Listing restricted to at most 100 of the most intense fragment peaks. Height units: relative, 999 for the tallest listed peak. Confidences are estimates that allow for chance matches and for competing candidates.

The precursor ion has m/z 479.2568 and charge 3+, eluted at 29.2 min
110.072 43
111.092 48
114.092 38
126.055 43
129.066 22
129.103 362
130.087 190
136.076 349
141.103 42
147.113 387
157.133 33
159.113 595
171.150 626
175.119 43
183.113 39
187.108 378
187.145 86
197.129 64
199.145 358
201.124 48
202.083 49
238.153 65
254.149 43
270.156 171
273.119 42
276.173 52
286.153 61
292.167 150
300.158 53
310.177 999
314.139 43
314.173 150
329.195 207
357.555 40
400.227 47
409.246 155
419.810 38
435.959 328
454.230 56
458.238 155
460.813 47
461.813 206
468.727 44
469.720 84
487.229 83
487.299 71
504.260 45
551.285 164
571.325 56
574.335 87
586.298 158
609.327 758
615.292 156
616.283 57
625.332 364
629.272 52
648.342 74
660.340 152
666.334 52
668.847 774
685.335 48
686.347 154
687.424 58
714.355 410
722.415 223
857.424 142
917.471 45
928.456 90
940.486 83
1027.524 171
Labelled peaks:
m/z 147.113: y(1) +K
m/z 310.177: y(2) +Y
m/z 409.246: y(3) +V
m/z 609.327: y(5) +EA
m/z 722.415: y(6) +L
m/z 625.332: y(10)^2
m/z 668.847: y(11)^2 +S
m/z 187.108: b(2) +VS
m/z 458.238: b(4) +DR
m/z 586.298: b(5) +Q
m/z 714.355: b(6) +Q
m/z 1027.524: b(9) +LEA
m/z 129.103: y(1)-H2O
m/z 130.087: y(1)-NH3
m/z 292.167: y(2)-H2O
m/z 660.340: y(11)-NH3^2
m/z 159.113: a(2)
m/z 300.158: int EAV
m/z 314.173: int LEA
m/z 487.229: int SDRQ
m/z 136.076: Y immonium
Proposed sequence: VSDRQQLEAVYK [99%]
Modified residues: none
Precursor error: +1.3 ppm
Share of listed intensity explained: 60%
Protein's organism: Homo sapiens
Measured neutral mass: 1434.749 Da
Residues the ladder does not order: D3-R4, E8-A9

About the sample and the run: Organism(s): Homo sapiens. Proteins were cut into peptides with trypsin. Peptide fragmentation: HCD.